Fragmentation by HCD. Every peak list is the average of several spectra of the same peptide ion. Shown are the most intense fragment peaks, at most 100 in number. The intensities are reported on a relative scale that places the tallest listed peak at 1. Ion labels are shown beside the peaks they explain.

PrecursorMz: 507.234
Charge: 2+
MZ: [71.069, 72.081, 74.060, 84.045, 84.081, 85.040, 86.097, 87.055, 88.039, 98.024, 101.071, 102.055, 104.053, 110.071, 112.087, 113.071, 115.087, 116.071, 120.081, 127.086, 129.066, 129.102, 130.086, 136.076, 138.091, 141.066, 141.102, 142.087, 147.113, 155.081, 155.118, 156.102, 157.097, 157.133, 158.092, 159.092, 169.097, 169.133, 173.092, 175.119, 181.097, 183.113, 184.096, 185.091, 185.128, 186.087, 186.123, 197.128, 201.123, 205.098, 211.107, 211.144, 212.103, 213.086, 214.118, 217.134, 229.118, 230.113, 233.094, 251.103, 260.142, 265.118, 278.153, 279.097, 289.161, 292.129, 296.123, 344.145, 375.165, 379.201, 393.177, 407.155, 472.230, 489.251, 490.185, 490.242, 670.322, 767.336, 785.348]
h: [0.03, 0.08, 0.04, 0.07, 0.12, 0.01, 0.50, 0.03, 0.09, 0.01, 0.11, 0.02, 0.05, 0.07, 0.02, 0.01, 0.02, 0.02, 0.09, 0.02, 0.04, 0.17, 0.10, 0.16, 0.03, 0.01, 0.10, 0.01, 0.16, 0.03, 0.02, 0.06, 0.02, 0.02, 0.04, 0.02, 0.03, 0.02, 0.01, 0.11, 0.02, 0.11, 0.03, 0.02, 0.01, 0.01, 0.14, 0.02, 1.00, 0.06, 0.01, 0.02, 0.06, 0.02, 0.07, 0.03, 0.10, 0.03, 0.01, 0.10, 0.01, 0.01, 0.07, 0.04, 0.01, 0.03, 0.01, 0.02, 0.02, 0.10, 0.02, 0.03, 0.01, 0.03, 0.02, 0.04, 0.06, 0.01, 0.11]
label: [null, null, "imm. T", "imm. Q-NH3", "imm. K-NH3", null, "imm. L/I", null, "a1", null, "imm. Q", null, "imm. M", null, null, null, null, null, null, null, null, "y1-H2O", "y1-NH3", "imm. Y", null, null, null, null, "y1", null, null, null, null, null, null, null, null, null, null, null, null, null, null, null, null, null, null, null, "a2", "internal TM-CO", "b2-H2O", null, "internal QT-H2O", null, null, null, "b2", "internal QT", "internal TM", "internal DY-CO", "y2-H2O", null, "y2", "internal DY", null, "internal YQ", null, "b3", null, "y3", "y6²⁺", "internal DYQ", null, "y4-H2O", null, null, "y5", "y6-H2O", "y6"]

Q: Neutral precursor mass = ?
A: Result 1012.453 Da; calc: (m/z − 1.00728) × 2.

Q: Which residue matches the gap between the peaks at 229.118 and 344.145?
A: A residue mass of 115.027, that of aspartate (D), matches the observed gap of 115.027.

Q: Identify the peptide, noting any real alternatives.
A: DLDYQTMK
Assignment confidence: 0.99
Other candidates: -

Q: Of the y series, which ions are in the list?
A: y1, y2, y3, y5 and y6.